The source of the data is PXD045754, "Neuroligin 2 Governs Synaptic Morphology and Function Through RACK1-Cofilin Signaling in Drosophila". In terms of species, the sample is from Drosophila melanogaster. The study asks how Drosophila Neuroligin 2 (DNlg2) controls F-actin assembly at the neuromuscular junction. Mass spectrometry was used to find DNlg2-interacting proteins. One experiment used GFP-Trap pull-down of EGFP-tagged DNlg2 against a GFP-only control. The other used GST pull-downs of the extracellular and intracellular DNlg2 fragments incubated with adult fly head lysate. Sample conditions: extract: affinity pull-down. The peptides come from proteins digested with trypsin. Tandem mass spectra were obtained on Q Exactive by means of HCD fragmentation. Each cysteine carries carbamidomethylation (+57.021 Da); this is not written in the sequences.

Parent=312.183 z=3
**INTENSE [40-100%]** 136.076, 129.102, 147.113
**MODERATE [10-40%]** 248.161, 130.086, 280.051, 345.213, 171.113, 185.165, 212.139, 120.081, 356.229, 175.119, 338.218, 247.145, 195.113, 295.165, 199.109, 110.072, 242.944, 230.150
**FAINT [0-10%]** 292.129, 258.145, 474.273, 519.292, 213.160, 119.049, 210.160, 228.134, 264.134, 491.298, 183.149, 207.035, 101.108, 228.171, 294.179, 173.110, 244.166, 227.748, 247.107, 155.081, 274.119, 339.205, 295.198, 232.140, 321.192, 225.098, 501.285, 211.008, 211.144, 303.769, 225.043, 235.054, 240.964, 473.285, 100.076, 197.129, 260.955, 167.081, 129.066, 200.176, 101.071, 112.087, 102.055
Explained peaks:
- imm. Y, 136.076
- y1-H2O, 129.102
- y1, 147.113
- y2, 248.161
- y1-NH3, 130.086
- y3, 345.213
- internal-PT-CO, 171.113
- b3, 356.229
- b3-H2O, 338.218
- internal-PT, 199.109
- y2-H2O, 230.150
- internal-QY, 292.129
- b4, 519.292
- b2-H2O, 210.160
- internal-VQ, 228.134
- internal-QY-CO, 264.134
- a4, 491.298
- a1, 101.108
- b2, 228.171
- y3²⁺, 173.110
- b3-NH3, 339.205
- b4-H2O, 501.285
- b2-NH3, 211.144
- a2, 200.176
- imm. Q, 101.071
Candidate: KVQYAPTK, very high, 99%
Formula: C43H71N11O12
Backbone bonds with an ion: 6 of 7
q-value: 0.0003
Protein: Phosrestin-2 (Arr1, P15372)
Protein positions: 169-176
Taxon: Drosophila melanogaster
Measured neutral mass: 933.527 Da